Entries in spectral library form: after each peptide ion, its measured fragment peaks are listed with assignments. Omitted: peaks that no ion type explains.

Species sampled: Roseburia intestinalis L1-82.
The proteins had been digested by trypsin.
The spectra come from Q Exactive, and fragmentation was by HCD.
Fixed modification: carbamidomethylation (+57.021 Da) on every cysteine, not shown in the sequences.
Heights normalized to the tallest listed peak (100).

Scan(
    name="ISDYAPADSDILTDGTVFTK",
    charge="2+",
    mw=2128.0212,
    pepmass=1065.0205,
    Mz=[147.113, 169.097, 201.123, 203.066, 207.113, 235.107, 240.134, 248.160, 251.102, 274.103, 279.097, 284.124, 298.139, 316.150, 348.119, 348.191, 350.134, 366.129, 371.156, 387.187, 395.229, 437.166, 451.218, 479.214, 486.183, 494.297, 522.255, 532.240, 550.251, 599.267, 652.366, 767.393, 781.392, 790.396, 868.441, 981.525, 1094.609, 1209.637, 1296.668, 1411.695, 1482.732, 1561.775, 1579.784, 1650.822],
    rel_int=[6, 12, 14, 6, 7, 18, 6, 15, 20, 6, 14, 22, 25, 48, 5, 5, 15, 69, 9, 9, 24, 74, 22, 7, 40, 8, 10, 6, 11, 14, 41, 16, 4, 14, 29, 29, 14, 8, 16, 13, 10, 10, 100, 11],
    ion=["y1", "int AP", "b2", "int SD", "int YA-CO", "int YA", "int APA", "y2", "int DY-CO", "int ADS", "int DY", "int PAD", "b3-H2O", "b3", "int SDY-H2O", "int TVF", "int DYA", "int SDY", "int PADS", "int LTDG", "y3", "int SDYA", "a4", "b4", "int PADSD", "y4", "a5", "b5-H2O", "b5", "int PADSDI", "y6", "y7", "y15-H2O 2+", "y15 2+", "y8", "y9", "y10", "y11", "y12", "y13", "y14", "y15-H2O", "y15", "y16"]
)
P(correct): 0.99

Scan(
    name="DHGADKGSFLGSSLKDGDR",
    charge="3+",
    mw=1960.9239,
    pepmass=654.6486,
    Mz=[175.119, 225.098, 235.083, 253.093, 292.104, 310.114, 347.167, 352.191, 381.151, 439.226, 462.194, 467.733, 478.168, 496.179, 590.289, 616.303, 616.640, 648.644, 669.837, 703.372, 733.880, 790.405, 826.916, 855.425, 877.438, 916.452, 934.459, 1047.543, 1338.663],
    rel_int=[36, 26, 7, 100, 3, 18, 52, 3, 11, 4, 22, 6, 3, 11, 24, 11, 16, 6, 7, 12, 3, 15, 6, 22, 19, 6, 59, 16, 8],
    ion=["y1", "a2", "b2-H2O", "b2", "b3-H2O", "b3", "y3", "y6 2+", "b4", "y8 2+", "y4", "y9 2+", "b5-H2O", "b5", "y5", "y18 3+", "y18 3+ M+1", "prec-H2O 3+", "y13 2+", "y6", "y14 2+", "y7", "y16 2+", "y17 2+", "y8", "y9-H2O", "y9", "y10", "y13"]
)
P(correct): 0.99